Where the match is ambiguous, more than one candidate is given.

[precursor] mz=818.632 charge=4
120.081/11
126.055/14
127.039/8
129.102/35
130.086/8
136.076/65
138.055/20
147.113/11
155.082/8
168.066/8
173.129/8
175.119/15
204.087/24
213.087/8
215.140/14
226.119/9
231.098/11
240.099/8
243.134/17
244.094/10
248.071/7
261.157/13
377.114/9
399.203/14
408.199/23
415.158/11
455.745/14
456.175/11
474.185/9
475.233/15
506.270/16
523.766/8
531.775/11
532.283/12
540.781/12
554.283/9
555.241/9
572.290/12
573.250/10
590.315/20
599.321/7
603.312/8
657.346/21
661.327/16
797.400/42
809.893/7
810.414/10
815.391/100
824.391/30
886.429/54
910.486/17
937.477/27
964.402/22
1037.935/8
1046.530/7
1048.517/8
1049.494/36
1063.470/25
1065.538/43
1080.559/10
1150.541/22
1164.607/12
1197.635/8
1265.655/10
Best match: KVC[Carbamidomethyl]SPPQITSVSC[Carbamidomethyl]EYEQQTYAPDDQVNK 90%
Modifications: carbamidomethylation on C3 and carbamidomethylation on C13
Molecular formula: C138H215N37O51S2
Theoretical neutral mass: 3270.4809 Da
Intensity explained: 59%
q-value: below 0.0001
From protein: TIN-ag-RP (100144548, A0MA79)
Protein positions: 78-105
Residues the ladder does not order: K1-S4, P6-Q7, S10-V11, S12-Q18, P22-D23, D24-V26
Explained peaks:
mz,ion
815.391,y7
136.076,Imm-Y
886.429,y8
797.400,b7
1049.494,y9
129.102,y1-H2O
408.199,y7(2+)
1150.541,y10
590.315,b11-H2O(2+)
910.486,b8
506.270,b9(2+)
475.233,b4
399.203,b7(2+)
455.745,b8(2+)
215.140,int(IT)
261.157,y2
572.290,b5
540.781,b10-H2O(2+)
147.113,y1
456.175,int(PDDQ)
244.094,int(DQ)
1080.559,b10-H2O
226.119,int(PQ)
555.241,int(PDDQV)
377.114,int(SC[Carbamidomethyl]E)
1197.635,b11
213.087,int(PD)
603.312,y5
130.086,y1-NH3
1037.935,y17(2+)
599.321,b11(2+)
248.071,int(C[Carbamidomethyl]S)

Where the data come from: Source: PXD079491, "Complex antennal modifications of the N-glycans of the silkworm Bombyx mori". The sample derives from Bombyx mori. The sample: extract: HILIC glycopeptide enrichment, trypsin in-solution digest. Protein digestion was performed with trypsin. Mass spectrometer Q Exactive HF, fragmentation HCD.